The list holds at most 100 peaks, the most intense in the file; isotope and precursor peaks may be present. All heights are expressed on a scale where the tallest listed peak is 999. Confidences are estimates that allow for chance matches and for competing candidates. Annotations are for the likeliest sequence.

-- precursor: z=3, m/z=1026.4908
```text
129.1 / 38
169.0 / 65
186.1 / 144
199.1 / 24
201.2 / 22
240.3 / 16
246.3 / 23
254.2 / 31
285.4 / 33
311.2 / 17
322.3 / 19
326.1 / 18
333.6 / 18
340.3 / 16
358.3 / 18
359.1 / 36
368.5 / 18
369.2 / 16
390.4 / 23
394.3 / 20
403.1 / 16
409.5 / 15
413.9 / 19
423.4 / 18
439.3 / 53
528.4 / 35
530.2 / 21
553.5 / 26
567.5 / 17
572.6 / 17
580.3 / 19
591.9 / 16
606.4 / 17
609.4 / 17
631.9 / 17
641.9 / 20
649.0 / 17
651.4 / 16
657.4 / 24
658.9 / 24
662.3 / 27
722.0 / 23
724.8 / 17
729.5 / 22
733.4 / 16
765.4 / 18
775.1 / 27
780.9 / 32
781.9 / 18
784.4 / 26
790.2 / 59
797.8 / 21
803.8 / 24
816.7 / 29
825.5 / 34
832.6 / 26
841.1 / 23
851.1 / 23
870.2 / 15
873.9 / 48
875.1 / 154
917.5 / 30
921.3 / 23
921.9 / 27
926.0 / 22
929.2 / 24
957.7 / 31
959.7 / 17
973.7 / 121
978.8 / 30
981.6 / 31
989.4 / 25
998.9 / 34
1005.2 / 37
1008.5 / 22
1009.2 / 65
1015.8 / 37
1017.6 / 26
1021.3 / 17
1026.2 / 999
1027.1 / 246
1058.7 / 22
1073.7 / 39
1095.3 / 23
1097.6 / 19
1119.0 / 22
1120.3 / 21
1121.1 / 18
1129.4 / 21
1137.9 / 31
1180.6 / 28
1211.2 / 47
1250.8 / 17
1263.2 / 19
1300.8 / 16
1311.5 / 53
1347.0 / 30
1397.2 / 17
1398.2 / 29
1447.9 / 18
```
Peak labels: 553.5: y4 | 957.7: y8 | 1300.8: y11 +TLE | 973.7: y17(2+) | 1009.2: y18(2+) +A | 1073.7: y19(2+) +E | 1137.9: y20(2+) +Q | 1211.2: y21(2+) +F | 1311.5: y23(2+) +AE | 1347.0: y24(2+) +A | 1397.2: y25(2+) +T | 186.1: b2 +GQ | 528.4: b6 | 657.4: b7 +E | 1263.2: b24(2+) | 439.3: b5-H2O
Peptide call: GQVTAAEFQEALANSPYTLEMSADHIQR (99%)
Modifications: none
Explained intensity: 18%
Backbone bonds with an ion: 13 of 27

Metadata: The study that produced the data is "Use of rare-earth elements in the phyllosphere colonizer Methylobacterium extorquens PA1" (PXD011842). The biological source of the sample is Methylorubrum extorquens PA1. Sample conditions: strain: PA1; material: bacterial cells. Digestion was done with trypsin. The spectra come from Orbitrap Fusion, and fragmentation was by HCD. The fragment scans are low resolution (about ±0.5 m/z).